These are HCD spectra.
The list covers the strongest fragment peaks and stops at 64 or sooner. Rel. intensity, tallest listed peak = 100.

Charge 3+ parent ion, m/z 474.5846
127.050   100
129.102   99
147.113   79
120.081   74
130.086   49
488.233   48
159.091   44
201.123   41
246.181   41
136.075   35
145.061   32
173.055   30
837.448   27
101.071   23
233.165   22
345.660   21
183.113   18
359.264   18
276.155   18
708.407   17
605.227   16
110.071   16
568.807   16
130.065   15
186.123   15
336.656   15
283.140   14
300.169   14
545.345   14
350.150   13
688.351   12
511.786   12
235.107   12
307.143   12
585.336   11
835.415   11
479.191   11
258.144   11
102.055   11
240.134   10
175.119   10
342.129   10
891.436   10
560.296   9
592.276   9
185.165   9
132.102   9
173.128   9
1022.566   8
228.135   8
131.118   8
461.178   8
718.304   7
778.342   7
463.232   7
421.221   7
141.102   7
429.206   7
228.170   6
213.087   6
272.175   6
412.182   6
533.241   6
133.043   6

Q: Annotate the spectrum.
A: 129.102 [y1-H2O] | 147.113 [y1] | 130.086 [y1-NH3] | 159.091 [imm(W)] | 246.181 [y2] | 136.075 [imm(Y)] | 145.061 [a2] | 173.055 [b2] | 837.448 [y6] | 359.264 [y3] | 708.407 [y5] | 568.807 [y9++] | 545.345 [y4] | 511.786 [y8++] | 479.191 [EYW internal] | 258.144 [a3] | 102.055 [imm(E)] | 560.296 [y9-NH3++] | 592.276 [EYWL internal] | 1022.566 [y8] | 461.178 [EYW-H2O internal] | 463.232 [YWL internal] | 429.206 [NGKE internal] | 228.170 [y2-H2O]

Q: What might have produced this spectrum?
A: GDLNGKEYWLVK [almost certain]

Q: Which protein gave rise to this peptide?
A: Cathepsin S (CTSS, P25774), residues 286 to 297.